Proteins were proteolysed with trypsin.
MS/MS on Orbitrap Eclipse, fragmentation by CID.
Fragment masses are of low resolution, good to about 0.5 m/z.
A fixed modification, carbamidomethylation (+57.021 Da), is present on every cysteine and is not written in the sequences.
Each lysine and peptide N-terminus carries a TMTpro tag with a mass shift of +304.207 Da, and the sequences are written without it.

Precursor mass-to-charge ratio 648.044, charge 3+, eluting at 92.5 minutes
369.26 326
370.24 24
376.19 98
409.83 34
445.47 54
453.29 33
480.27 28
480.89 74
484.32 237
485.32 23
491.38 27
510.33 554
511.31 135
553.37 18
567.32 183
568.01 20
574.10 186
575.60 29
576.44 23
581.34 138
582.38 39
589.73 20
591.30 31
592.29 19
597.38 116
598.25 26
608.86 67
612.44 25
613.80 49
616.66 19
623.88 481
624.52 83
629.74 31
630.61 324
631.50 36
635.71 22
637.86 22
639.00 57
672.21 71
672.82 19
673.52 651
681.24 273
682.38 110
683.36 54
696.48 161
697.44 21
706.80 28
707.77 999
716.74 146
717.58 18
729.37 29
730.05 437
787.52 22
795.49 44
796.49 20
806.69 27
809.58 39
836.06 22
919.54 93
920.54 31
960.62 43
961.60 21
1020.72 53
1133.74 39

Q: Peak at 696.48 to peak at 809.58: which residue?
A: Subtraction gives 113.10, which matches the residue mass of leucine or isoleucine (L/I) (113.08).

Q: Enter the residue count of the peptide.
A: Length: 15 residues.

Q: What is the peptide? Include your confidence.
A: {"TGITEVDLIVLDPPR": "99%"}

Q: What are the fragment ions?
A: 369.26 = y3 | 484.32 = y4 | 597.38 = y5 | 696.48 = y6 | 809.58 = y7 | 806.69 = b5 | 1133.74 = b8 | 567.32 = b8²⁺ | 623.88 = b9²⁺ | 673.52 = b10²⁺ | 730.05 = b11²⁺ | 787.52 = b12²⁺ | 836.06 = b13²⁺ | 510.33 = y9-H2O²⁺ or b7²⁺ | 370.24 = y3 M+1 | 485.32 = y4 M+1 | 598.25 = y5 M+1 | 697.44 = y6 M+1